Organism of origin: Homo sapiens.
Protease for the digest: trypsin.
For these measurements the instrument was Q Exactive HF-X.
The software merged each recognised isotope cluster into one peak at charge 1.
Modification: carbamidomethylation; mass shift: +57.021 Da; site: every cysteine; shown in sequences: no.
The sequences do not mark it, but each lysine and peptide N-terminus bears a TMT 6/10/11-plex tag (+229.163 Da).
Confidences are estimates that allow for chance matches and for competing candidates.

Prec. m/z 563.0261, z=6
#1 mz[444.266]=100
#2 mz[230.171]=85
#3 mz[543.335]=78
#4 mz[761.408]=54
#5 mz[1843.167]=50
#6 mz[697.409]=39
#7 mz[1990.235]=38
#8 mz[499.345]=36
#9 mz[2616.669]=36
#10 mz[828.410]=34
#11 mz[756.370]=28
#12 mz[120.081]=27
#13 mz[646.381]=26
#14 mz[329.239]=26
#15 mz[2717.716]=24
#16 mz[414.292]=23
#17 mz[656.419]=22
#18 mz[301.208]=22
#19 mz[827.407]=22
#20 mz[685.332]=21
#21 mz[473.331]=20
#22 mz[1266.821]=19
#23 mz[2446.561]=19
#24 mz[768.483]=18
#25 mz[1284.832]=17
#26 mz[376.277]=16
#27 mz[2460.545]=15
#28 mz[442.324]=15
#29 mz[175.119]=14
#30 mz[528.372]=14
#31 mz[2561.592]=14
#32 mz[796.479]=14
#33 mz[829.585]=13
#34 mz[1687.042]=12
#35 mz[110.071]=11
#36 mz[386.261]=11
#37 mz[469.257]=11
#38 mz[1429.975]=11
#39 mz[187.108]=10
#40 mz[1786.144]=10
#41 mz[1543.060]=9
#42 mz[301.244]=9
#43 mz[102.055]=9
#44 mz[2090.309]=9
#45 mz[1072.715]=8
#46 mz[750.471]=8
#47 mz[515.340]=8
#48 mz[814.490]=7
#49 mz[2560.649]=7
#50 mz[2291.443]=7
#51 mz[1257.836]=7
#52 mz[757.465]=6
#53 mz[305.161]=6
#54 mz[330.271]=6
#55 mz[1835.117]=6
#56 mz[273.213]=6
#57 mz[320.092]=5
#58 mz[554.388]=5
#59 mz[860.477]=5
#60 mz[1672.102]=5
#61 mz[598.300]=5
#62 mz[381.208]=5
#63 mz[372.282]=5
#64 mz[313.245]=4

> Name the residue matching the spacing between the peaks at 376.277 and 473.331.
For a gap of 97.054, the match is proline (P), with residue mass 97.053.

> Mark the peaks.
376.277: y1 +K
473.331: y2 +P
1072.715: y5 +LEK
1429.975: y6 +K
1543.060: y7 +I
1672.102: y8 +E
1786.144: y9 +N
1843.167: y10 +G
1990.235: y11 +F
2446.561: y13 +KV
2616.669: y15 +GL
2717.716: y16 +T
301.208: b1 +A
414.292: b2 +L
543.335: b3 +E
656.419: b4 +L
757.465: b5 +T
814.490: b6 +G
1284.832: b8 +LK
796.479: b6-18
1266.821: b8-18
273.213: a1
515.340: a3
528.372: int GLK
102.055: imm. E
120.081: imm. F
230.171: cleaved tag

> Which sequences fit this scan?
ALELTGLKVFGNEIKLEKPK
Certainty: confident